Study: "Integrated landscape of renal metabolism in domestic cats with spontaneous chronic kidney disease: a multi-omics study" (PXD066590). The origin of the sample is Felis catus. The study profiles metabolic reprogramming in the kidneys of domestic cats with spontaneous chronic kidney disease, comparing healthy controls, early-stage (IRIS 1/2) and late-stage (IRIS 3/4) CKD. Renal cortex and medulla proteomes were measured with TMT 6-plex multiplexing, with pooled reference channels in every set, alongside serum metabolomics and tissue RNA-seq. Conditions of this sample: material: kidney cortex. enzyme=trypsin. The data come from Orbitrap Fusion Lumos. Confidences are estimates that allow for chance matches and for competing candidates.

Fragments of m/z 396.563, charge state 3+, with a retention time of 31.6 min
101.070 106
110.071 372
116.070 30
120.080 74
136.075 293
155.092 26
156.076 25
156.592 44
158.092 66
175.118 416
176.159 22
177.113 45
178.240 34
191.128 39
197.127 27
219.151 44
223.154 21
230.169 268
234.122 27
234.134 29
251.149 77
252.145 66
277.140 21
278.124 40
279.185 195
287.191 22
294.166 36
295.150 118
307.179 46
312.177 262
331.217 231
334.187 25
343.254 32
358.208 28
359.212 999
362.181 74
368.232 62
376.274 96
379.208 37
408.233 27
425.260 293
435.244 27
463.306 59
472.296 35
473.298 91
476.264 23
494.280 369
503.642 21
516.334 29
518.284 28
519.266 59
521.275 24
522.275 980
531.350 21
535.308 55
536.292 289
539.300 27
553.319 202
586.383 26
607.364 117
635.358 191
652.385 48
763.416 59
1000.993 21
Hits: {"(tmt)-EYIQLHR": "almost certain"}
Modifications: a TMT 6/10/11-plex tag on the N-terminus; Molecular formula: C51[13C]4H87N14[15N]O14; Theoretical neutral mass: 1186.6661 Da; Cleavages seen: 6 of 6; Protein match: VWFA domain-containing protein (VWA8, A0ABI7Y807); Protein's organism: Felis catus; Order not shown by the fragments: none
Annotated peaks:
101.070 106 immonium Q
110.071 372 immonium H
116.070 30 ?
120.080 74 ?
136.075 293 immonium Y
155.092 26 ?
156.076 25 ?
156.592 44 y2++
158.092 66 y1-NH3
175.118 416 y1
176.159 22 ?
177.113 45 ?
178.240 34 ?
191.128 39 ?
197.127 27 ?
219.151 44 ?
223.154 21 int(LH-CO)
230.169 268 intact tag
234.122 27 ?
234.134 29 ?
251.149 77 int(LH)
252.145 66 ?
277.140 21 ?
278.124 40 ?
279.185 195 ?
287.191 22 ?
294.166 36 y2-H2O
295.150 118 y2-NH3
307.179 46 ?
312.177 262 y2
331.217 231 a1
334.187 25 ?
343.254 32 ?
358.208 28 ?
359.212 999 b1
362.181 74 ?
368.232 62 ?
376.274 96 ?
379.208 37 int(QLH)
408.233 27 y3-NH3
425.260 293 y3
435.244 27 ?
463.306 59 ?
472.296 35 ?
473.298 91 ?
476.264 23 ?
494.280 369 a2
503.642 21 ?
516.334 29 ?
518.284 28 ?
519.266 59 ?
521.275 24 ?
522.275 980 b2
531.350 21 ?
535.308 55 y4-H2O
536.292 289 y4-NH3
539.300 27 ?
553.319 202 y4
586.383 26 ?
607.364 117 a3
635.358 191 b3
652.385 48 ?
763.416 59 b4
1000.993 21 ?